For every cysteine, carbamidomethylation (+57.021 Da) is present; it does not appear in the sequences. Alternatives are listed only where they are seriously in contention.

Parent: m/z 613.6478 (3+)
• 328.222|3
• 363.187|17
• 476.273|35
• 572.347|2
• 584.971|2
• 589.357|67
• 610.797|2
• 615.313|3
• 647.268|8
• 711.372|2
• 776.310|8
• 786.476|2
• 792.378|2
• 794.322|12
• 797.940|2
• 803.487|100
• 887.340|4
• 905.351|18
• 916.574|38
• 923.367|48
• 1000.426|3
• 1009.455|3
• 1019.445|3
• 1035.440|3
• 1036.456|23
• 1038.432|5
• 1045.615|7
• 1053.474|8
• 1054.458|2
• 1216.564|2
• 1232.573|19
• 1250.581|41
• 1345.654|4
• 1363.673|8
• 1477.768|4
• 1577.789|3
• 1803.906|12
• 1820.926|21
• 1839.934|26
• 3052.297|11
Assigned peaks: 363.187 (y3 +TDK); 476.273 (y4 +L); 589.357 (y5 +I); 803.487 (y6 +K[hydroxyisobutyryl]); 916.574 (y7 +I); 1045.615 (y8 +E); 797.940 (y12(2+)); 794.322 (b6); 923.367 (b7 +E); 1036.456 (b8 +I); 1250.581 (b9 +K[hydroxyisobutyryl]); 1363.673 (b10 +I); 1577.789 (b12 +LT); 647.268 (b5-18); 776.310 (b6-18); 905.351 (b7-18); 1232.573 (b9-18); 1345.654 (b10-18); 328.222 (IK[hydroxyisobutyryl] internal)
Potential peptides: {"EDKYEEEIK[hydroxyisobutyryl]ILTDK": "fairly high, 90%"}
Mods: hydroxyisobutyrylation on K9
Precursor mass error: +1.0 ppm
Matched intensity: 79%
Backbone bonds with an ion: 8 of 13
Neutral mass: 1837.922 Da

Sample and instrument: Sample: Mus musculus. Sample details: material: kidney. The proteins had been digested by trypsin. Mass spectrometer used: timsTOF Pro. Fragments with a clear isotope pattern were recalculated as singly charged ions.